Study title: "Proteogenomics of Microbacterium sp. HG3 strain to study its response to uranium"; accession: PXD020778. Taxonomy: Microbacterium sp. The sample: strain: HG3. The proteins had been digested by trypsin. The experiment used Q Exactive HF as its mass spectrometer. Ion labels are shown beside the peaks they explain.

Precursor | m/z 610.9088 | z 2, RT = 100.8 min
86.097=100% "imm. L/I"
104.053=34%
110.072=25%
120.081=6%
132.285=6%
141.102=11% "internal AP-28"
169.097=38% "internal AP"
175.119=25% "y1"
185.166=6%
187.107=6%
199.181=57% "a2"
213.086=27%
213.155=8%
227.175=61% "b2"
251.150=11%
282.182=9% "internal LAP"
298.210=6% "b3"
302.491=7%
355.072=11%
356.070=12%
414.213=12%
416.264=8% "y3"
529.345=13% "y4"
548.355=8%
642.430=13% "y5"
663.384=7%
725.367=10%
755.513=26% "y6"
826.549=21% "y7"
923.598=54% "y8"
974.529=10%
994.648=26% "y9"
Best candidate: LLAPALLLLQR
ID confidence: 99%
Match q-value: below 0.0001 | Order not shown by the fragments: L9-Q10
Apparently also in the isolation window: HLYVPDMPDVDLFLR/3 at m/z 610.65, with 251.150 -> b2 | 414.213 -> b3 | 548.355 -> y4 | 663.384 -> y5 | 974.529 -> y8